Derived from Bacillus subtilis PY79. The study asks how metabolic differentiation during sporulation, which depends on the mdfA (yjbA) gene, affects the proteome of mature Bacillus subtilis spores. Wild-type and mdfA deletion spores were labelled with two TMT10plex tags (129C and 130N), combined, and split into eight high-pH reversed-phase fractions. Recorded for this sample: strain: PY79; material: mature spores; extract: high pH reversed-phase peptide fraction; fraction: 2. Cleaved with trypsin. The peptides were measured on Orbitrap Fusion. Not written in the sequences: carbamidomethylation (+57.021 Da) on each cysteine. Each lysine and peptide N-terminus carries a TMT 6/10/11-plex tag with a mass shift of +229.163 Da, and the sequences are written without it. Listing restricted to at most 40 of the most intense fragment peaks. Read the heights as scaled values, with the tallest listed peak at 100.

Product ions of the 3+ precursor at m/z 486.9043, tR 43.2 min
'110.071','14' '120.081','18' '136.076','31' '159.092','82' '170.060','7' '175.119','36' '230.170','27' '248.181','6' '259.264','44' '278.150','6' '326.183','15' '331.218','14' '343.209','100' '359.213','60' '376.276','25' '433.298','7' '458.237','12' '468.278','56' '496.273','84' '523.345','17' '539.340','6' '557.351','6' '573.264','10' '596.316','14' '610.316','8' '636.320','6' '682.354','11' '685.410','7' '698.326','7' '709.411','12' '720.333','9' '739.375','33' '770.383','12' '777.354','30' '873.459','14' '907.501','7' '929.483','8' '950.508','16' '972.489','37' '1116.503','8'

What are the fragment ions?
m/z 175.119: y1 +R
m/z 343.209: y3 +PA
m/z 458.237: y4 +D
m/z 573.264: y5 +D
m/z 720.333: y6 +F
m/z 777.354: y7 +G
m/z 359.213: b1 +E
m/z 496.273: b2 +H
m/z 682.354: b3 +W
m/z 739.375: b4 +G
m/z 1116.503: b7 +FDD
m/z 326.183: y3-NH3
m/z 331.218: a1
m/z 468.278: a2
m/z 110.071: imm(H)
m/z 120.081: imm(F)
m/z 159.092: imm(W)
m/z 230.170: tag ion

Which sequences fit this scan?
{"EHWGFDDPAR": "confident"}